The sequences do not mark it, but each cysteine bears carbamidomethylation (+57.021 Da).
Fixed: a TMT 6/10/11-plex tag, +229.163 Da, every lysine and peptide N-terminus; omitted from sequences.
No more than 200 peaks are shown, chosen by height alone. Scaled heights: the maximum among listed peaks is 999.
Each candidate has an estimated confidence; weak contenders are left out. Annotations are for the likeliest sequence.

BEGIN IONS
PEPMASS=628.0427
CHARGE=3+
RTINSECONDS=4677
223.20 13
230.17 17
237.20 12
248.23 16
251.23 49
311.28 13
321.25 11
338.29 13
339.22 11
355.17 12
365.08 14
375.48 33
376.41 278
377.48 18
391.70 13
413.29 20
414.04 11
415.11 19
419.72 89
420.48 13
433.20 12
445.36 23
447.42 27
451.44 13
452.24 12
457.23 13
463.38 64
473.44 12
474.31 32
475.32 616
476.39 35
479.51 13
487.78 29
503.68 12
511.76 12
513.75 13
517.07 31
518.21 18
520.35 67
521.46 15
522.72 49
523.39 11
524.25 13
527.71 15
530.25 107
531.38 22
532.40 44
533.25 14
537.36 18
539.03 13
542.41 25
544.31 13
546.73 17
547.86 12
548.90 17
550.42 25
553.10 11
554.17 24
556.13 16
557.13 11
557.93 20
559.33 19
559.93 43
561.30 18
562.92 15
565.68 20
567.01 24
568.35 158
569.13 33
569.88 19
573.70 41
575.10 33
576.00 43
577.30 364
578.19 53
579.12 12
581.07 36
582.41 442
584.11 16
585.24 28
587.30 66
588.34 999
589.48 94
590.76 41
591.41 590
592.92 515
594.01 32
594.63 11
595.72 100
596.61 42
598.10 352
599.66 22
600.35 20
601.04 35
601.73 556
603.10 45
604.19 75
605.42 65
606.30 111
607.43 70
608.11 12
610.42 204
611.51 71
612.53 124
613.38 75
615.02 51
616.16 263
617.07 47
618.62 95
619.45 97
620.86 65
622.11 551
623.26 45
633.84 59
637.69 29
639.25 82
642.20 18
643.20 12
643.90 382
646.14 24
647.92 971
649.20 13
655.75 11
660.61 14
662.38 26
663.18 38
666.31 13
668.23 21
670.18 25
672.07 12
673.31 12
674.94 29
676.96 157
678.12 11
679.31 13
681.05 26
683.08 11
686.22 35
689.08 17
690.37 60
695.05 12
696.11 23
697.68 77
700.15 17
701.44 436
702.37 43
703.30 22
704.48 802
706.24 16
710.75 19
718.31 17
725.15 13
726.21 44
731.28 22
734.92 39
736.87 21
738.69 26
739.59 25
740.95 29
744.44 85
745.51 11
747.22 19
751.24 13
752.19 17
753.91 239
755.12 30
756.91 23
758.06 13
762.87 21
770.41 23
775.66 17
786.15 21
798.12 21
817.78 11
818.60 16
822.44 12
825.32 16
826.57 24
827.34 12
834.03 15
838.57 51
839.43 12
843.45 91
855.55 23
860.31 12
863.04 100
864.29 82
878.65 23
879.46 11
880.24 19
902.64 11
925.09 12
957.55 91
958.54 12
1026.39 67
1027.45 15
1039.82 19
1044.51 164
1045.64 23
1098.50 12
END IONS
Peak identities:
mz,ion
376.41,y1+
377.48,y1+ 13C
419.72,y5++
475.32,y2+
476.39,y2+ 13C
530.25,b3+
531.38,b3+ 13C
582.41,b9-H2O++
588.34,y3+
589.48,y3+ 13C
591.41,b9++
622.11,p-H2O+++
647.92,b10++
676.96,y10++
701.44,y4+
702.37,y4+ 13C
704.48,b11++
744.44,b5+
745.51,b5+ 13C
753.91,b12++
838.57,y5+
839.43,y5+ 13C
843.45,b6+
957.55,b7+
958.54,b7+ 13C
1044.51,b8+
1045.64,b8+ 13C
Candidate: NADLTVNSHLIVK - 99%
Theoretical neutral mass: 1881.1089 Da | Error: -1.4 ppm | Intensity explained: 48% | Source protein: Protein SON (Son, Q9QX47) | Residues: 1560-1572 | Stretches of unproven order: N1-D3, L4-T5

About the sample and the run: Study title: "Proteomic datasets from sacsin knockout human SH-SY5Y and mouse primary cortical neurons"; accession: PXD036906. The analysed material came from Mus musculus. Protein cleavage by trypsin. Frag. method: CID. Fragment m/z values are accurate only to about 0.5.